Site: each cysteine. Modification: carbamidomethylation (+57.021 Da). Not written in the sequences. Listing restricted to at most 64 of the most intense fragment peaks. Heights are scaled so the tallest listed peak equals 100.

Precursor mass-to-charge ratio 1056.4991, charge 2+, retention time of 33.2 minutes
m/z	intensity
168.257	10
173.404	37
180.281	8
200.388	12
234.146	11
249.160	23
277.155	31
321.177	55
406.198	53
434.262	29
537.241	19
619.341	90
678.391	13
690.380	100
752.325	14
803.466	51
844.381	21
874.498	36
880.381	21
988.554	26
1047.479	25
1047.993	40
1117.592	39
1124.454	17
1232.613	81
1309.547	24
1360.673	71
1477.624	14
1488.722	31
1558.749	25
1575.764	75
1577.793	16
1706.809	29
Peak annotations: {"y2": 234.146, "a2": 249.160, "b2": 277.155, "y3": 321.177, "b3": 406.198, "y4": 434.262, "b4": 537.241, "y6": 619.341, "y7": 690.380, "b6": 752.325, "y8": 803.466, "y9": 874.498, "b7": 880.381, "y10": 988.554, "prec-H2O++": 1047.479, "prec-NH3++": 1047.993, "y11": 1117.592, "b9": 1124.454, "y12": 1232.613, "b11": 1309.547, "y13": 1360.673, "y14": 1488.722, "y15-NH3": 1558.749, "y15": 1575.764, "y16": 1706.809}
Candidates:
1) YLEMSQQDENALAGQLSSK (prob. 99%)
Calculated monoisotopic mass: 2110.9841 Da; Precursor error: -0.2 ppm; Explained intensity: 89%; Bond coverage: 15 of 18; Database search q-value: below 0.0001; Protein: Trigger factor (tig, A0A0D8FY46); Residues: 333-351

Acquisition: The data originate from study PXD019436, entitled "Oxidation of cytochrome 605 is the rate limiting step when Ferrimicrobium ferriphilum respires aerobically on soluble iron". Taxonomy: Ferrimicrobium acidiphilum DSM 19497. The sample: strain: DSM 19497; material: cells. The enzyme used for digestion was trypsin. The instrument was Orbitrap Fusion, and the fragmentation method was HCD.